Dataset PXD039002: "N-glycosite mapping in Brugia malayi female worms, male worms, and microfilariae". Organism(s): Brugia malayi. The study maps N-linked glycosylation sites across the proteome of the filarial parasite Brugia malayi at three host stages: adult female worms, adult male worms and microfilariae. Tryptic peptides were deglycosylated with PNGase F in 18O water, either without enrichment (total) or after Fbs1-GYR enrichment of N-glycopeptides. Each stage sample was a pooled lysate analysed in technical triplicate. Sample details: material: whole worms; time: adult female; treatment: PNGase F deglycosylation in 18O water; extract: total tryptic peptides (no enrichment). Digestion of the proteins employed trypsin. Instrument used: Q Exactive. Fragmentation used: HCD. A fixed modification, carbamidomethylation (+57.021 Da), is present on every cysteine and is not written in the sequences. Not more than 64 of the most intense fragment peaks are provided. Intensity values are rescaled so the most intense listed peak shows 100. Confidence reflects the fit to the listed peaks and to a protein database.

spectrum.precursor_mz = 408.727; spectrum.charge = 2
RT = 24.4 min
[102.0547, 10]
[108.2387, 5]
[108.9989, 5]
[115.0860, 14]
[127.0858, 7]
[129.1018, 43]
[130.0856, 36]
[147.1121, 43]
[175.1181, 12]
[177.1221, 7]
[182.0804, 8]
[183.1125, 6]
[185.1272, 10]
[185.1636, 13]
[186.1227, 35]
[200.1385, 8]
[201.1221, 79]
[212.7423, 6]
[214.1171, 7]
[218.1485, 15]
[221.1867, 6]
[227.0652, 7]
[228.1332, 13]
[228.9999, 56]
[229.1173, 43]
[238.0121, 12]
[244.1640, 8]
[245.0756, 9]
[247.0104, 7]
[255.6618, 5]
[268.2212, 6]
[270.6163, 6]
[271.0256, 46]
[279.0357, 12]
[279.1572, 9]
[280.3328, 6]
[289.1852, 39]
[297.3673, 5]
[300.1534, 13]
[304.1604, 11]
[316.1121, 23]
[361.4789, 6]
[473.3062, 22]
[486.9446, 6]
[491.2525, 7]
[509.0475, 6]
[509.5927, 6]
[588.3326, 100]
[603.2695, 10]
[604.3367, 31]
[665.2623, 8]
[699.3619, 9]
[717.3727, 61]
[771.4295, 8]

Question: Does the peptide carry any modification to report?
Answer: The answer is no.

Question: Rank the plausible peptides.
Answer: VEDAIAAK
Match confidence: 0.99
Alternatives: nothing close

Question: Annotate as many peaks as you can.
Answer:
  588.3326 y6
  201.1221 a2
  717.3727 y7
  229.1173 b2
  129.1018 y1-18
  147.1121 y1
  289.1852 y3
  130.0856 y1-17
  316.1121 internal-EDA
  473.3062 y5
  218.1485 y2
  300.1534 internal-DAI
  102.0547 Imm-E
  185.1272 internal-AI
  245.0756 internal-ED
  699.3619 y7-18
  200.1385 y2-18
  227.0652 internal-ED-18